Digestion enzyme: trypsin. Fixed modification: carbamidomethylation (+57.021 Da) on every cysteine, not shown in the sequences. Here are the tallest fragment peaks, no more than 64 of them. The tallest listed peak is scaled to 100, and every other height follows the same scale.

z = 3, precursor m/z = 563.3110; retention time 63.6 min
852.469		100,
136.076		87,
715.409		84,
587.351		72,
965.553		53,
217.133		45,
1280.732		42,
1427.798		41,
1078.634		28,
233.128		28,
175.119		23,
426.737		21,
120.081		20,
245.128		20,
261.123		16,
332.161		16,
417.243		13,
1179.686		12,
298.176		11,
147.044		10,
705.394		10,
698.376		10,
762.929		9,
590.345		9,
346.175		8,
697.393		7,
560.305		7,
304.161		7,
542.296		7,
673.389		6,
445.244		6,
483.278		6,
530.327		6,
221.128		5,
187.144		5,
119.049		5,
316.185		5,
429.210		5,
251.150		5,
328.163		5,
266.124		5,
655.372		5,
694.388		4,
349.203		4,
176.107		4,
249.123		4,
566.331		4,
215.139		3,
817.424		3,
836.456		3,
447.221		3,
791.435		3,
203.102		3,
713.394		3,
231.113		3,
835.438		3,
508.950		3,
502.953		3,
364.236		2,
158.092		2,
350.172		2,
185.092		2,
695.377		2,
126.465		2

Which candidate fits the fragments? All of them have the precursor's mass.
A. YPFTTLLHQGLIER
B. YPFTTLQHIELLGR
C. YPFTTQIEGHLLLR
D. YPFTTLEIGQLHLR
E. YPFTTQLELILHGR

The answer is YPFTTLLHQGLIER, option A. The counts of b and y ions that match are 18 for A, 11 for B, 8 for C, 10 for D and 8 for E.

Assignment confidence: very strong
Explained peaks: [(852.469, "y7"), (136.076, "imm(Y)"), (715.409, "y6"), (587.351, "y5"), (965.553, "y8"), (217.133, "internal-PF-CO"), (1280.732, "y11"), (1427.798, "y12"), (1078.634, "y9"), (233.128, "a2"), (175.119, "y1"), (426.737, "y7 2+"), (120.081, "imm(F)"), (245.128, "internal-PF"), (261.123, "b2"), (332.161, "internal-FTT-H2O"), (417.243, "y3"), (1179.686, "y10"), (298.176, "internal-TTL-H2O"), (705.394, "y12-H2O 2+"), (698.376, "y6-NH3"), (762.929, "y13 2+"), (590.345, "y10 2+"), (346.175, "internal-PFT"), (697.393, "y6-H2O"), (560.305, "internal-PFTTL"), (304.161, "y2"), (673.389, "internal-PFTTLL"), (483.278, "y8 2+"), (530.327, "y4"), (221.128, "internal-FT-CO"), (187.144, "internal-TL-CO"), (316.185, "internal-TTL"), (251.150, "internal-LH"), (328.163, "internal-PFT-H2O"), (266.124, "internal-HQ"), (349.203, "y6-H2O 2+"), (249.123, "internal-FT"), (215.139, "internal-TL"), (836.456, "b7"), (447.221, "internal-PFTT"), (203.102, "internal-TT"), (231.113, "internal-FT-H2O"), (835.438, "y7-NH3"), (364.236, "internal-LLH"), (158.092, "y1-NH3"), (350.172, "internal-FTT"), (185.092, "internal-TT-H2O")]